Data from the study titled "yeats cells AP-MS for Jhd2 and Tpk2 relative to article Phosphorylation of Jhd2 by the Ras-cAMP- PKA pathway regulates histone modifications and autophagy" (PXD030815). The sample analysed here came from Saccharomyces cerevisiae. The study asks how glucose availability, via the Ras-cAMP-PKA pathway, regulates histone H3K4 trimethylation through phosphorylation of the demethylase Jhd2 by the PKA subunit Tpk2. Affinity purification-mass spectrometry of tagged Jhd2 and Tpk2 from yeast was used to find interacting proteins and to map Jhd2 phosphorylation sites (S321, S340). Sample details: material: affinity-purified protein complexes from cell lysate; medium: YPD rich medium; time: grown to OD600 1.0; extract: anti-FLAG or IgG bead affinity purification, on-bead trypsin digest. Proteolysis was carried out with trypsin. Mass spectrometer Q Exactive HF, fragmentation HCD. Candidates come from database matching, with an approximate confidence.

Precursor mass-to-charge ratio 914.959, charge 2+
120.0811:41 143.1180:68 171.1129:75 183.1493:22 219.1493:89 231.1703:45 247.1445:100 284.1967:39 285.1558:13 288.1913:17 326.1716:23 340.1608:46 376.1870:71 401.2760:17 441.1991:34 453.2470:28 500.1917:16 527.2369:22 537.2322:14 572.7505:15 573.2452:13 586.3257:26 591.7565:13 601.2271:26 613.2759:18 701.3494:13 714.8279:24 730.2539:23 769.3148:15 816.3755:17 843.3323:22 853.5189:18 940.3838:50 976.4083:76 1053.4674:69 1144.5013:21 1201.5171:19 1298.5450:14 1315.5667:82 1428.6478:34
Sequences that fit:
1. FVEPIDDC[+57.0215]PAGNIIGLV: secure
PTMs: carbamidomethylation on C8; Bonds covered: 12 of 16; From protein: Elongation factor 2 (EFT1, P32324); Protein positions: 441-457; Neutral mass: 1827.903 Da; Order taken from the database: F1-V2, P4-I5, P9-A10, L16-V17
Explained peaks: {"231.17": "y2+", "288.19": "y3+", "401.28": "y4+", "853.52": "y9+", "247.14": "b2+", "376.19": "b3+", "586.33": "b5+", "701.35": "b6+", "816.38": "b7+", "976.41": "b8+", "1144.50": "b10+", "1201.52": "b11+", "1315.57": "b12+", "1428.65": "b13+", "1298.55": "b12-NH3+", "219.15": "a2+", "143.12": "internal IG-CO", "171.11": "internal IG", "284.20": "internal IIG", "285.16": "internal GNI", "326.17": "internal VEP", "340.16": "internal PAGN", "441.20": "internal PIDD", "453.25": "internal PAGNI", "601.23": "internal PIDDC[+57.0215]", "120.08": "immonium F"}